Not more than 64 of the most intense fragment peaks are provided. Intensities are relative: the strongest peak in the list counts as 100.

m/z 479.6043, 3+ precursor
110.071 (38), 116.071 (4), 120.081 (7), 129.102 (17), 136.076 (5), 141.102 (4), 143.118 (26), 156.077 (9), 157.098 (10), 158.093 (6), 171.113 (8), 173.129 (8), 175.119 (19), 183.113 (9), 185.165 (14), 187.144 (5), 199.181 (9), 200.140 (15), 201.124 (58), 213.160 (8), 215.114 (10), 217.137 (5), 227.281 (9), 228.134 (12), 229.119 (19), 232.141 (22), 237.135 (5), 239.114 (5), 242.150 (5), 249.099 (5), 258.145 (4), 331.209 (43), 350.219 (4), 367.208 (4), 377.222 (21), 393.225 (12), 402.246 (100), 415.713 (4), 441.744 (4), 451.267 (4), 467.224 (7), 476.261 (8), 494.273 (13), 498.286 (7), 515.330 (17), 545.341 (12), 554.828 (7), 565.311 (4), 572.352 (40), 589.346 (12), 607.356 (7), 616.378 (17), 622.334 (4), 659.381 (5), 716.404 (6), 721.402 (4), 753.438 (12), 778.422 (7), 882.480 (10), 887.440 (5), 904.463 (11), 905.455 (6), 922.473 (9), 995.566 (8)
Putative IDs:
  [+43.0058]-LVHTLNGSGLAVGR (prob. 0.85)
  anything else (prob. 0.15)
Elemental formula: C61H105N21O19
Share of listed intensity explained: 62%
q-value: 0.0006
What each peak is: 175.119 is y1 | 232.141 is y2 | 331.209 is y3 | 402.246 is y4 | 515.330 is y5 | 572.352 is y6 | 659.381 is y7 | 716.404 is y8 | 157.098 is b1 | 393.225 is b3 | 494.273 is b4 | 607.356 is b5 | 721.402 is b6 | 778.422 is b7 | 922.473 is b9 | 158.093 is y1-NH3 | 215.114 is y2-NH3 | 476.261 is b4-H2O | 589.346 is b5-H2O | 904.463 is b9-H2O | 905.455 is b9-NH3 | 129.102 is a1 | 143.118 is internal GL-CO | 171.113 is internal GL | 200.140 is internal LN-CO | 228.134 is internal LN | 237.135 is internal VH | 239.114 is internal HT | 242.150 is internal GLA | 258.145 is internal SGL | 451.267 is internal VHTL | 110.071 is immonium H

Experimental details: The digestion used trypsin. These are HCD spectra.